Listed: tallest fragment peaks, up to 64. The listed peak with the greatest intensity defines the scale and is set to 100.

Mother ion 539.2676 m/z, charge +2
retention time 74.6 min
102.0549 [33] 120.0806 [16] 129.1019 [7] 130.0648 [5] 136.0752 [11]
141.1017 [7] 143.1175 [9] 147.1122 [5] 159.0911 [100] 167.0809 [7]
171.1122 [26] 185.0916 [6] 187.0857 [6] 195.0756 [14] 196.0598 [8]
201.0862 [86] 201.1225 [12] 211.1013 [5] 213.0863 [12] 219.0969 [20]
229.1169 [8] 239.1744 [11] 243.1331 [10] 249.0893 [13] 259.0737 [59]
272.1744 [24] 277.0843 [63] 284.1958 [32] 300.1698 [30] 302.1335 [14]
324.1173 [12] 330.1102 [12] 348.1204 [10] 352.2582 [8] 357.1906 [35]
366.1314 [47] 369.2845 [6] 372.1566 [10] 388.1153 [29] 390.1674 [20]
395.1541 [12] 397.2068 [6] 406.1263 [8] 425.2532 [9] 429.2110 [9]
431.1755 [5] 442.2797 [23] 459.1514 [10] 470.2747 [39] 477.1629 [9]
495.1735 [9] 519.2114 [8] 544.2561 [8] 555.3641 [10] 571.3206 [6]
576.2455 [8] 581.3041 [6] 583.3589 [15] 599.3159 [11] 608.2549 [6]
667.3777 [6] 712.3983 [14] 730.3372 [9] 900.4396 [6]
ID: LGLWLEM(ox)EA, probability 99%
Modified residues: oxidation on M7
Molecular formula: C49H76N10O15S
Precursor error: -0.5 ppm
Bonds covered: 6 of 8
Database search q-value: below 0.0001
Precursor neutral mass: 1076.521 Da
Order not shown by the fragments: L1-G2, E8-A9
Explained peaks:
102.0549: imm. E
143.1175: a2
159.0911: imm. W
171.1122: b2
201.0862: y2-H2O
219.0969: y2
284.1958: b3
302.1335: y3-CH4SO
348.1204: y3-H2O
357.1906: int GLW
366.1314: y3
372.1566: int LEM(ox)-H2O
388.1153: int EM(ox)E-H2O
390.1674: int LEM(ox)
406.1263: int EM(ox)E
429.2110: int WLE
431.1755: y4-CH4SO
442.2797: a4
470.2747: b4
477.1629: y4-H2O
495.1735: y4
519.2114: int LEM(ox)E
544.2561: y5-CH4SO
555.3641: a5
576.2455: int WLEM(ox)
583.3589: b5
608.2549: y5
712.3983: b6
730.3372: y6-CH4SO
900.4396: y8-CH4SO

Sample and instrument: The biological material was derived from Actinia fragacea. Recorded for this sample: material: nematocysts; extract: SDT buffer protein extract, trypsin digest. The protein sample was treated with trypsin for digestion. The data come from Q Exactive HF.